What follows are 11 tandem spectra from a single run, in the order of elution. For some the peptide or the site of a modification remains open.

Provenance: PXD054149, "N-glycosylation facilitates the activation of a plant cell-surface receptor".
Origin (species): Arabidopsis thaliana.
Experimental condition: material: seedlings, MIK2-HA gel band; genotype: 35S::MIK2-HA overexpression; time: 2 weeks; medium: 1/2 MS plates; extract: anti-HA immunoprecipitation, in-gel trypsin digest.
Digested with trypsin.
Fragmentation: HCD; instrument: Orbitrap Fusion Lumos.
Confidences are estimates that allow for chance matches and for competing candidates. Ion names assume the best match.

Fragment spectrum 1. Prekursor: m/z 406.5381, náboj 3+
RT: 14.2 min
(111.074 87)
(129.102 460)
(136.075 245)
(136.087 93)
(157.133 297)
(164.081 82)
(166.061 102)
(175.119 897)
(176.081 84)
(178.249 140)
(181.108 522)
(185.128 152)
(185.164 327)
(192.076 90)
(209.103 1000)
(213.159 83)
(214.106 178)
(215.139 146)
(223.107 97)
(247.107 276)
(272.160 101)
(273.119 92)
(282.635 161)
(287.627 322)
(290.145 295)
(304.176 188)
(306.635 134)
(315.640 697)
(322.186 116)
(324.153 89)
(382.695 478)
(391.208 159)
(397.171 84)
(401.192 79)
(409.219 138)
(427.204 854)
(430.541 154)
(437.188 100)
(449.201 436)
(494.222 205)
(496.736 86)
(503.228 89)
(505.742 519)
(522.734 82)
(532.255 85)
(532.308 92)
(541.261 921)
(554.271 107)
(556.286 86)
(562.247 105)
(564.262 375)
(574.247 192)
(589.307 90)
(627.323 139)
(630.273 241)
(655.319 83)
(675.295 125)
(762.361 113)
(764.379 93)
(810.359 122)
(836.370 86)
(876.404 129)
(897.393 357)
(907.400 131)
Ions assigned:
- y_1-H2O, 129.10
- a_2, 185.16
- y_8-H2O²⁺, 494.22
- y_7, 876.40
- y_6, 762.36
- y_4, 532.31
- y_8²⁺, 503.23
- b_2, 213.16
Best hit: VLENDDE[+57.0215]AKK
Est. probability: 0.20
Alternative assignments: VLENDDEAK[+57.0215]K (0.15)

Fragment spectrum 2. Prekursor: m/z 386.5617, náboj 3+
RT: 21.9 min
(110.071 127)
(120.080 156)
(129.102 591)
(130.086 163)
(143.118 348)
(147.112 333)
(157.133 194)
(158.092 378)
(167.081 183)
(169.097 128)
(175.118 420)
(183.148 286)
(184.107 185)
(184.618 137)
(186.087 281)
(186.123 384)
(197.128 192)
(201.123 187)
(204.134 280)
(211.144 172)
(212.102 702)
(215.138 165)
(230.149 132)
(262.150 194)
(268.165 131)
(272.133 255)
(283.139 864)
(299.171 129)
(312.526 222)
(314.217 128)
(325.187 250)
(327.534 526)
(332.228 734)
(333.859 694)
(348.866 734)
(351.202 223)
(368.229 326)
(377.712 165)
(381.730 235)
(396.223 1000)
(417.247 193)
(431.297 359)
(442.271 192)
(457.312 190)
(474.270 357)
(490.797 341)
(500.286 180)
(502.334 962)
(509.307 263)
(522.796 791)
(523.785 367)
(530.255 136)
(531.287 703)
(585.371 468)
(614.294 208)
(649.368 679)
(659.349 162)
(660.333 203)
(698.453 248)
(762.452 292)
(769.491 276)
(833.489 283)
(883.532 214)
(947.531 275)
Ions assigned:
- b_4, 396.22
- y_4, 502.33
- int. PNA, 283.14
- y_9²⁺, 522.80
- y_2, 332.23
- y_9³⁺, 348.87
- y_5, 649.37
- y_1-H2O, 129.10
- y_5-CH4SO, 585.37
- y_3, 431.30
- y_8²⁺, 474.27
- y_9-CH4SO²⁺, 490.80
- y_1, 147.11
- a_4, 368.23
- y_6, 762.45
- a_2, 183.15
- y_7, 833.49
- y_7-CH4SO, 769.49
- y_8, 947.53
- b_5, 509.31
- b_3, 325.19
- y_6-CH4SO, 698.45
- y_6²⁺, 381.73
- y_8-CH4SO, 883.53
- int. PNAIM[+15.9949]A, 614.29
- y_7²⁺, 417.25
- y_8-CH4SO²⁺, 442.27
- b_2, 211.14
- y_1-NH3, 130.09
- int. NAI, 299.17
- y_2-H2O, 314.22
Best hit: LPNAIM[+15.9949]AVK[+57.0215]K
Est. probability: 0.75

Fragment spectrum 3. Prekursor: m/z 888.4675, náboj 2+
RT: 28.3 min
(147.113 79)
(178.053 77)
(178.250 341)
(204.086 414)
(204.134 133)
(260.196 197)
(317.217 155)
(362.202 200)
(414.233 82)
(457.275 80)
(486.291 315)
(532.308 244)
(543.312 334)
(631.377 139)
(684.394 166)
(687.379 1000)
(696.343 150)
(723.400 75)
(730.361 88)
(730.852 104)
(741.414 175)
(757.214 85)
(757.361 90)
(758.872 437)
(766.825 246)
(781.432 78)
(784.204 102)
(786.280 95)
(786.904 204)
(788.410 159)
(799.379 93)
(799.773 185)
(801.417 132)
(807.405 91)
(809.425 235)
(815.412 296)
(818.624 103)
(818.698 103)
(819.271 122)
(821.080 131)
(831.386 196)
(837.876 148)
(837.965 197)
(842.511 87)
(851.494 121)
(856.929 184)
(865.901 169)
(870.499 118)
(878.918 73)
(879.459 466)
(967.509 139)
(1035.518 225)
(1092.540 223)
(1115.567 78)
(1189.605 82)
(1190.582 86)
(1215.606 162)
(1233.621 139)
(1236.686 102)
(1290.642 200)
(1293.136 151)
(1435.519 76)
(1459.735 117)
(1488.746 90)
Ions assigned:
- y_11²⁺, 687.38
- precursor-H2O²⁺, 879.46
- b_13²⁺, 758.87
- y_4, 543.31
- b_14²⁺, 815.41
- b_7, 809.43
- b_9, 1035.52
- y_2, 260.20
- y_6, 741.41
- b_11-H2O, 1215.61
- y_13²⁺, 788.41
- b_6, 696.34
- b_11, 1233.62
- y_8, 967.51
- y_10, 1236.69
- y_1, 147.11
- a_7, 781.43
- y_6-H2O, 723.40
Best hit: SISDHRLPEPTPE[+57.0215]IK
Est. probability: 0.35
Alternative assignments: SISDHRLPEPTPEIK[+57.0215] (0.30)

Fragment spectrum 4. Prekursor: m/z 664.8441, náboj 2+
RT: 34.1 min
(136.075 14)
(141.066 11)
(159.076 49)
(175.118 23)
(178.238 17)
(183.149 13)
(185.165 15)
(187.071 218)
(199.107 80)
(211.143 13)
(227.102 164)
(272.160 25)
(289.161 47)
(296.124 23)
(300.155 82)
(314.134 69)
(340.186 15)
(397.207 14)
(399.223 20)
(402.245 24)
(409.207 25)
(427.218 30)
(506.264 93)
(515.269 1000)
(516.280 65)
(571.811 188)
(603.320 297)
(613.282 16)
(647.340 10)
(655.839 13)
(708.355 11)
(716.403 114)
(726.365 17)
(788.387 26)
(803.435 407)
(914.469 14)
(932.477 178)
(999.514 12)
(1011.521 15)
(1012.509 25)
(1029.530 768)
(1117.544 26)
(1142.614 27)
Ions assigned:
- y_9²⁺, 515.27
- y_9, 1029.53
- y_7, 803.44
- y_5, 603.32
- b_2, 187.07
- y_10²⁺, 571.81
- y_8, 932.48
- int. PE, 227.10
- y_6, 716.40
- y_9-H2O²⁺, 506.26
- b_3, 300.16
- int. PE-CO, 199.11
- int. PES, 314.13
- a_2, 159.08
- y_2, 289.16
- int. LPES, 427.22
- y_10, 1142.61
- a_3, 272.16
- y_9-NH3, 1012.51
- y_3, 402.25
- y_1, 175.12
- int. PES-H2O, 296.12
- b_7, 726.37
- b_6, 613.28
- int. ELP, 340.19
- y_9-H2O, 1011.52
- y_8-H2O, 914.47
- b_4, 397.21
- int. LP-CO, 183.15
- int. LP, 211.14
- precursor-H2O²⁺, 655.84
- b_7-H2O, 708.36
Best hit: GELPESISNINR
Est. probability: 0.99
PTMs: none
Formula: C55H93N17O21
Precursor error: +0.3 ppm
Intensity explained: 94%

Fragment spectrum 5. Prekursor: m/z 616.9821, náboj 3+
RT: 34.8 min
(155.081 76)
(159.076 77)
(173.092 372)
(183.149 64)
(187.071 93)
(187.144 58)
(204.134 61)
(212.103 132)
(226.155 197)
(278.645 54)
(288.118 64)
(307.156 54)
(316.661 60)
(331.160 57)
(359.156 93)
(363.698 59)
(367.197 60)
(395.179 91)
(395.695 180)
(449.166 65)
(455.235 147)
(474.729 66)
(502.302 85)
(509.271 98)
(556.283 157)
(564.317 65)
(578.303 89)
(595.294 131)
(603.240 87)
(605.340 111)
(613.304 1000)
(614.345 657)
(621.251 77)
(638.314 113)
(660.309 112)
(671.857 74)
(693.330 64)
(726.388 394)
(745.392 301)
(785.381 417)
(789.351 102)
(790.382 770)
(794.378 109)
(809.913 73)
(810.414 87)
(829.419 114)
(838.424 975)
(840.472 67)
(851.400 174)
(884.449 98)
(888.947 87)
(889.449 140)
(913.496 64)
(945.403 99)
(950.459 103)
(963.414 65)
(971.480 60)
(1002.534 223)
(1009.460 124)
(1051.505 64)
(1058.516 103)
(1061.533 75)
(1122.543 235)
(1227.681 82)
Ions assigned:
- y_7, 613.30
- y_16²⁺, 838.42
- y_12²⁺, 614.35
- y_8, 726.39
- b_2, 173.09
- y_14²⁺, 745.39
- b_10, 1122.54
- y_10, 1002.53
- int. PK, 226.16
- y_6, 556.28
- y_5, 455.24
- y_17²⁺ 13C, 889.45
- b_3-H2O, 212.10
- y_7-H2O, 595.29
- b_9, 1009.46
- y_16-H2O²⁺, 829.42
- b_12-NH3²⁺, 638.31
- y_12-H2O²⁺, 605.34
- int. GE, 187.07
- b_4, 359.16
- y_15²⁺ 13C, 810.41
- y_17²⁺, 888.95
- b_6-H2O, 603.24
- int. PKYL, 502.30
- y_12, 1227.68
- int. TG, 159.08
- b_6, 621.25
- b_2-H2O, 155.08
- y_13²⁺, 671.86
- y_15²⁺, 809.91
- int. GEFD, 449.17
- int. TGE, 288.12
- y_2, 204.13
- y_8²⁺, 363.70
- a_4, 331.16
- y_7²⁺, 307.16
- y_6²⁺, 278.65
Best hit: ATGEFDPKYLIGTGGHGK at M+1
Est. probability: 0.99
PTMs: none
Formula: C83H126N22O26
Intensity explained: 67%

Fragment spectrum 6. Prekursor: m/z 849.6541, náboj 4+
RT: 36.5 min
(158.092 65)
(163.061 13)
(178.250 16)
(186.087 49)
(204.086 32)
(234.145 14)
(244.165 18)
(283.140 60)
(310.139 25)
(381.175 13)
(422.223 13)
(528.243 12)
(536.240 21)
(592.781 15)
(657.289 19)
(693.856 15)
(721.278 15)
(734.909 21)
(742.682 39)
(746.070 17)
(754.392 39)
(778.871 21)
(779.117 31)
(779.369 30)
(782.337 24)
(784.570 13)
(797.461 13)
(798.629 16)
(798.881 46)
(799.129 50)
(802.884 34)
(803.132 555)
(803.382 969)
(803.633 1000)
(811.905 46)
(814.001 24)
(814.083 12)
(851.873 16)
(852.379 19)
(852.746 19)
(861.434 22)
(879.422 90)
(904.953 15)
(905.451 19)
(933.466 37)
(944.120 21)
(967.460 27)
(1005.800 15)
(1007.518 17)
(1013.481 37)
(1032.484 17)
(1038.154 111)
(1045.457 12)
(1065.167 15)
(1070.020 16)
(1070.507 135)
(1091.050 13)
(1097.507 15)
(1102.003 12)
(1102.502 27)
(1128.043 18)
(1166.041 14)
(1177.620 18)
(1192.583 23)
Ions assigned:
- y_30⁴⁺ 13C2, 803.63
- y_30⁴⁺ 13C, 803.38
- y_30⁴⁺, 803.13
- y_30³⁺, 1070.51
- y_29³⁺, 1038.15
- y_8, 879.42
- a_2, 158.09
- b_3, 283.14
- b_2, 186.09
- y_15²⁺, 811.91
- y_14²⁺, 754.39
- y_19²⁺, 1013.48
- y_18²⁺, 933.47
- y_29⁴⁺ 13C, 779.12
- y_29⁴⁺ 13C2, 779.37
- y_27³⁺, 967.46
- int. PPD, 310.14
- y_16²⁺, 861.43
- y_29⁴⁺, 778.87
- y_17²⁺ 13C, 905.45
- int. PPDAFE, 657.29
- y_11, 1177.62
- y_9, 1007.52
- y_20²⁺, 1070.02
- y_17²⁺, 904.95
- y_28³⁺, 1005.80
- y_2, 234.15
- int. APPD, 381.18
- y_4, 422.22
- int. PPDAF, 528.24
- b_20²⁺, 1045.46
Best hit: NAPPDAFEGNKDLC[+57.0215]GSVN[+0.9840]TTQGLKPC[+57.0215]SITSSK at M+1
Est. probability: 0.90
PTMs: carbamidomethylation on C14, deamidation on N18 and carbamidomethylation on C26
Formula: C141H228N40O53S2
Intensity explained: 84%

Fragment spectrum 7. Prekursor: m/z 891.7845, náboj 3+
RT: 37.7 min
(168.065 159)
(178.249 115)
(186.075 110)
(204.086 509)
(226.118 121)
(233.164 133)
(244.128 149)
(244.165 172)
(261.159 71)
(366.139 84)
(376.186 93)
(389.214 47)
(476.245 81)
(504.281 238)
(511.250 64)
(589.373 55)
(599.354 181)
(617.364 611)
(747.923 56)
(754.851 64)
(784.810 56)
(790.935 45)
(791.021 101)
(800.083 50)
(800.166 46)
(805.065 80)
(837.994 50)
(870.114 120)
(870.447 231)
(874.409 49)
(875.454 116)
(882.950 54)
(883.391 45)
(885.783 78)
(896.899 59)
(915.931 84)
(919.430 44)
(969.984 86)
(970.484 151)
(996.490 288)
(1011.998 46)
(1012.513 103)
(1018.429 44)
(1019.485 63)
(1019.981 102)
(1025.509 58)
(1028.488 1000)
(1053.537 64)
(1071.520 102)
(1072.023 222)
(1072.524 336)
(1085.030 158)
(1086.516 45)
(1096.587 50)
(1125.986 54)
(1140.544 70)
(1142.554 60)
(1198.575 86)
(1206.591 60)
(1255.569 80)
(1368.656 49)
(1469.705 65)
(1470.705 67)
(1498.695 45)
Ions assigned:
- y_20²⁺, 1028.49
- b_5, 617.36
- y_20-CH4SO²⁺, 996.49
- b_4, 504.28
- precursor-CH4SO³⁺ 13C, 870.45
- b_5-H2O, 599.35
- y_21²⁺, 1085.03
- b_4-NH3²⁺, 244.13
- a_2, 233.16
- int. PQ, 226.12
- precursor-CH4SO³⁺, 870.11
- y_9, 875.45
- y_10, 1012.51
- y_20-NH3²⁺, 1019.98
- b_3, 376.19
- y_12, 1198.58
- y_18²⁺, 915.93
- y_5, 476.25
- b_2, 261.16
- int. PQGLD, 511.25
- y_20-H2O²⁺, 1019.49
- y_23²⁺, 1206.59
- b_21²⁺, 1142.55
- y_4, 389.21
Best hit: FIDKLPQGLDTM[+15.9949]VGEHGTQLSGGQK at M+1
Est. probability: 0.90
PTMs: oxidation on M12
Formula: C115H186N32O39S
Intensity explained: 53%

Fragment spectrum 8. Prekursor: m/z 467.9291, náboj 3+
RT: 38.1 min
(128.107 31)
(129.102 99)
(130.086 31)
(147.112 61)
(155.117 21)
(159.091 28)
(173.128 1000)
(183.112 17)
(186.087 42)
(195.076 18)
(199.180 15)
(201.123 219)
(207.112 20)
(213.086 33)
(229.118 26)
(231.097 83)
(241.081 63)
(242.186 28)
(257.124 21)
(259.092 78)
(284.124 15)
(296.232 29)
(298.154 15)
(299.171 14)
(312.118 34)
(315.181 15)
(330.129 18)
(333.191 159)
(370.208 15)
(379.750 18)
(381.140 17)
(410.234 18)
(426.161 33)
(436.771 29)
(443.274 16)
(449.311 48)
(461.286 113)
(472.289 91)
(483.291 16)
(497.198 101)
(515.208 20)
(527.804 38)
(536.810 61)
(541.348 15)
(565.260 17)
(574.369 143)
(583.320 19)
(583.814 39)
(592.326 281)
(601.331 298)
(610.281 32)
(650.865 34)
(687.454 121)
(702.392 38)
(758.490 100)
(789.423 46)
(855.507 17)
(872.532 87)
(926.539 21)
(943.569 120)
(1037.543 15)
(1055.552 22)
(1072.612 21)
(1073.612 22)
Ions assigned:
- a_2, 173.13
- y_10²⁺, 601.33
- y_10-H2O²⁺, 592.33
- b_2, 201.12
- y_2, 333.19
- y_4, 574.37
- y_5, 687.45
- y_8, 943.57
- y_3, 461.29
- y_6, 758.49
- y_1-H2O, 129.10
- y_8²⁺, 472.29
- y_7, 872.53
- int. EE-CO, 231.10
- int. EE, 259.09
- int. EE-H2O, 241.08
- y_1, 147.11
- y_9²⁺, 536.81
- int. AN, 186.09
- y_9-H2O²⁺, 527.80
- y_11²⁺, 650.87
- int. EEA-H2O, 312.12
- y_1-NH3, 130.09
- y_7²⁺, 436.77
- int. LK, 242.19
- Imm-W, 159.09
- int. VE, 229.12
- y_9 13C, 1073.61
- int. ANA, 257.12
- y_8-NH3, 926.54
- y_9, 1072.61
- int. EEA, 330.13
- y_6²⁺, 379.75
- y_7-NH3, 855.51
- b_2-H2O, 183.11
- y_3-H2O, 443.27
- y_2-H2O, 315.18
- int. LLKW, 541.35
- int. ANAL, 370.21
- int. NAL, 299.17
Best hit: TVEEANALLKWK
Est. probability: 0.99
PTMs: none
Formula: C64H104N16O19
Precursor error: -0.6 ppm
Intensity explained: 85%

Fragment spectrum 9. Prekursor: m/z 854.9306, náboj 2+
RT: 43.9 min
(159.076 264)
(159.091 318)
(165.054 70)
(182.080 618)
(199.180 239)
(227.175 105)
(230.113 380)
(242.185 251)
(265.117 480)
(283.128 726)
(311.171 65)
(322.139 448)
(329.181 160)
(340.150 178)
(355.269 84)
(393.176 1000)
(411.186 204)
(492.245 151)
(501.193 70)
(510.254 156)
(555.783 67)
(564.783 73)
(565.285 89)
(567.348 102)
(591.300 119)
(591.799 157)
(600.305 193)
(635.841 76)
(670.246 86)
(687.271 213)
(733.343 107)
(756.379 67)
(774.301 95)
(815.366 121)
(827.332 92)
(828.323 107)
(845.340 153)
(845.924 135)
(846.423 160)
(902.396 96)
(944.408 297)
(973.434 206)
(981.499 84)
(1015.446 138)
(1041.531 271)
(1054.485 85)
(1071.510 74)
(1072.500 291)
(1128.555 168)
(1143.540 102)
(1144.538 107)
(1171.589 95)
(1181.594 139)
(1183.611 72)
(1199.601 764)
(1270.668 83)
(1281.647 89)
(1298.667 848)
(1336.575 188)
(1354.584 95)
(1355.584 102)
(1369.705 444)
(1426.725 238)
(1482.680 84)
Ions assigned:
- y_4-H2O, 393.18
- b_12, 1298.67
- b_11, 1199.60
- y_2, 283.13
- y_1, 182.08
- y_2-H2O, 265.12
- y_3-H2O, 322.14
- b_13, 1369.71
- int. AGT, 230.11
- Imm-W, 159.09
- b_9, 1041.53
- int. SA, 159.08
- int. LK, 242.19
- a_2, 199.18
- b_14, 1426.73
- int. PDSSNW, 687.27
- y_4, 411.19
- b_11²⁺, 600.31
- y_13-H2O, 1336.58
- y_3, 340.15
- b_10, 1128.56
- precursor-H2O²⁺ 13C, 846.42
- int. SAVA, 329.18
- b_11-H2O²⁺ 13C, 591.80
- y_5, 510.25
- y_5-H2O, 492.25
- b_11-H2O, 1181.59
- precursor-H2O²⁺, 845.92
- b_11-H2O²⁺, 591.30
- b_2, 227.18
- y_13 13C, 1355.58
- b_5, 567.35
- y_13, 1354.58
- b_12-NH3, 1281.65
- b_10²⁺ 13C, 565.29
- b_3, 355.27
- y_14, 1482.68
- a_12, 1270.67
- b_10²⁺, 564.78
- int. PDSSN, 501.19
- b_10-H2O²⁺, 555.78
Best hit: LLKPDSSNWSAVAGTY
Est. probability: 0.99
PTMs: none
Formula: C77H117N19O25
Precursor error: -0.1 ppm
Intensity explained: 80%

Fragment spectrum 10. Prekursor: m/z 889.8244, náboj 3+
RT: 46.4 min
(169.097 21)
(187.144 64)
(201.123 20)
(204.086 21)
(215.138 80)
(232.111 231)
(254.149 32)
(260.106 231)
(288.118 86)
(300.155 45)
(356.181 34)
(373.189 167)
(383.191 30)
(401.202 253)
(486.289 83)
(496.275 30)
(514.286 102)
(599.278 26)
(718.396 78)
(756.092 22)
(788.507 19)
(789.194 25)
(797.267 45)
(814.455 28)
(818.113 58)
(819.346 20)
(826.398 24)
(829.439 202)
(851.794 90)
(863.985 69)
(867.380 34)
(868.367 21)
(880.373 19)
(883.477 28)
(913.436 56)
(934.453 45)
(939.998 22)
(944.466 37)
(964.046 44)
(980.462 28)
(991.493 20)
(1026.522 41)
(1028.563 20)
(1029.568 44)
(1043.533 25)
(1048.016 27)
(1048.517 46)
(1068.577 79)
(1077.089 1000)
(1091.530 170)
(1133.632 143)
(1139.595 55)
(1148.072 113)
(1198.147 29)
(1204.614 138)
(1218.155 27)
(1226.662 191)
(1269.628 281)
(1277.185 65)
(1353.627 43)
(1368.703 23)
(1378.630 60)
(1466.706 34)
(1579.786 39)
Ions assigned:
- y_19²⁺, 1077.09
- b_4, 401.20
- y_22²⁺, 1226.66
- y_20²⁺, 1133.63
- b_5, 514.29
- y_23³⁺, 851.79
- int. TGE, 288.12
- a_5, 486.29
- b_2, 215.14
- y_19-NH3²⁺, 1068.58
- y_15²⁺, 863.99
- y_23²⁺, 1277.19
- a_2, 187.14
- y_22³⁺, 818.11
- int. GEL, 300.16
- y_9, 1029.57
- y_17²⁺, 964.05
- b_3-H2O, 254.15
- b_4-H2O, 383.19
- b_5-H2O, 496.28
- y_21²⁺, 1198.15
- y_7, 814.46
- precursor-H2O³⁺, 883.48
- y_22-NH3²⁺, 1218.16
- b_13, 1368.70
- int. SI, 201.12
- y_18²⁺, 1028.56
Best hit: ITGELPESISNINRISKLQLNGNR at M+1
Est. probability: 0.90
PTMs: none
Formula: C113H196N36O38
Intensity explained: 52%

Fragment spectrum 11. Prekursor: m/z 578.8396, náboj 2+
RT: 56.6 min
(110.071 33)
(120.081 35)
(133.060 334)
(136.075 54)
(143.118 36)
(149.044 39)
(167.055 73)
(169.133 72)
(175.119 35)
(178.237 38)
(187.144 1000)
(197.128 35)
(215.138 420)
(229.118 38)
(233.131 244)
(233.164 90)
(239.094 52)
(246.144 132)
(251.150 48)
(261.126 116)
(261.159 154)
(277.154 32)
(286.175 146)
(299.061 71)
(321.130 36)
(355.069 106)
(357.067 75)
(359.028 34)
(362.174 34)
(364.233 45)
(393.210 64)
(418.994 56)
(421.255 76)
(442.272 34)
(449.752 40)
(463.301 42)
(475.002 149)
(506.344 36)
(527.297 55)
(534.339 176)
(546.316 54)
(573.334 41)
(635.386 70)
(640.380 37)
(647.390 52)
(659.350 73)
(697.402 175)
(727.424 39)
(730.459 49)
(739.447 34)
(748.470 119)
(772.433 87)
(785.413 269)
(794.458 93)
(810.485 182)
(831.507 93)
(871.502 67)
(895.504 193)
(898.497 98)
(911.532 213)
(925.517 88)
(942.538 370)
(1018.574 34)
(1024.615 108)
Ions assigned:
- a_2, 187.14
- b_2, 215.14
- y_8, 942.54
- y_1, 133.06
- b_8, 911.53
- b_3, 286.18
- y_2, 246.14
- b_7, 748.47
- b_9, 1024.62
- y_8-NH3, 925.52
- y_6, 772.43
- int. AVLH, 421.26
- y_5, 659.35
- b_6, 635.39
- y_7, 871.50
- int. LHLY, 527.30
- Imm-Y, 136.08
- b_7-H2O, 730.46
- int. LH, 251.15
- int. LHL, 364.23
- int. VLHL, 463.30
- y_2-NH3, 229.12
- b_2-H2O, 197.13
- Imm-H, 110.07
- int. LY, 277.15
Best hit: TLAVLHLYLN
Est. probability: 0.99
PTMs: none
Formula: C55H89N13O14
Precursor error: -0.5 ppm
Intensity explained: 53%